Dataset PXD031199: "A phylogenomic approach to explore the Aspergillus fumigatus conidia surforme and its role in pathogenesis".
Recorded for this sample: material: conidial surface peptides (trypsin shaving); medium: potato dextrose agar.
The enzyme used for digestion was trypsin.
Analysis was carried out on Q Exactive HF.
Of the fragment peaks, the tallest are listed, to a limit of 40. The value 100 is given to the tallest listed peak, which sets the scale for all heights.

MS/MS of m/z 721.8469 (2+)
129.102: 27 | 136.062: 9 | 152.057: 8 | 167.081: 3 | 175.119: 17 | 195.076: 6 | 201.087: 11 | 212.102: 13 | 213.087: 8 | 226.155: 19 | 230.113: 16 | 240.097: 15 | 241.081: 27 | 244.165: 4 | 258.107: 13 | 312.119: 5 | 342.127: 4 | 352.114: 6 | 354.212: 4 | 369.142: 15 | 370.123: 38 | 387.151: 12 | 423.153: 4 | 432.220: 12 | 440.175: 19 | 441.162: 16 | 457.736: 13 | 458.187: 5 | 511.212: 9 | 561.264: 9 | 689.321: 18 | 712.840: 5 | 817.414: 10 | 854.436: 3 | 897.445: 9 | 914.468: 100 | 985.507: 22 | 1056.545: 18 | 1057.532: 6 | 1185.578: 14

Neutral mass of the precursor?
It comes to 1441.679 Da, via (m/z − 1.00728) × 2.

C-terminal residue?
R = arginine.

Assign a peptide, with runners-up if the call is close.
QEEAAPKQEQER 0.99

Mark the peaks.
y7 914.468, b3-NH3 370.123, b2-NH3 241.081, y8 985.507, internal PK 226.155, b4-H2O 440.175, y5 689.321, y9 1056.545, y1 175.119, a2 230.113, b4-NH3 441.162, b2-H2O 240.097, b3-H2O 369.142, y10 1185.578, b2 258.107, y7++ 457.736, b3 387.151, y3 432.220, internal EA 201.087, y6 817.414, y4 561.264, y7-NH3 897.445, b5-H2O 511.212, precursor-H2O++ 712.840, b4 458.187, internal PKQ 354.212